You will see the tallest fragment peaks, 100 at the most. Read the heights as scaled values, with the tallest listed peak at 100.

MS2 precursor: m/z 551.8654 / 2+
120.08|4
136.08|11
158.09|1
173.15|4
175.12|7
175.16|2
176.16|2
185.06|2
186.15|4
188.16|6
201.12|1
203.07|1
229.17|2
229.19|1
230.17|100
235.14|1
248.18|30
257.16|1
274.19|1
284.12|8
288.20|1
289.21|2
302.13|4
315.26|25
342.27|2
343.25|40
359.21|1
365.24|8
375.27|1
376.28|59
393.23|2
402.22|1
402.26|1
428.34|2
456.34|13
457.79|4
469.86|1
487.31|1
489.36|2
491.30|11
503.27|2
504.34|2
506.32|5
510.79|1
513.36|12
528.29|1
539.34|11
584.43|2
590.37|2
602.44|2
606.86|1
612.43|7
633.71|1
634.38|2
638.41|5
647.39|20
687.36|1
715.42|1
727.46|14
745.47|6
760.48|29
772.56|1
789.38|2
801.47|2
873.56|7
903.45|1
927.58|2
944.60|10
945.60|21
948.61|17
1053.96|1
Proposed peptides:
1. [TMT6plex]-LLYPIVR 85%
2. something unlisted 15%
Modifications: a TMT 6/10/11-plex tag on the N-terminus | Formula: C51[13C]4H92N11[15N]O11 | Precursor error: +4.5 ppm | Intensity explained: 45% | Protein: Ubiquitin carboxyl-terminal hydrolase 35 (USP35, Q9P2H5) | Location: 317-323 | Taxon: Homo sapiens | Precursor neutral mass: 1101.716 Da | Order not fixed by the main ion series: Y3-I5
Peak labels: whole tag (230.17); b1 (343.25); y6 (760.48); a1 (315.26); y5 (647.39); b2 (456.34); Imm-Y (136.08); y1 (175.12); a2 (428.34); y1-17 (158.09); y2-17 (257.16); y2 (274.19)

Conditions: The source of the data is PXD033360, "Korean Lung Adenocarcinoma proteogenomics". Sample organism: Homo sapiens. Sample conditions: material: lung tissue; clinical group: never-smoker lung adenocarcinoma without EGFR or ALK alteration; extract: tryptic peptides, high-pH reversed-phase fraction, global proteome; fraction: 19. The protein sample was treated with trypsin for digestion. Tandem mass spectra were obtained on Q Exactive by means of HCD fragmentation.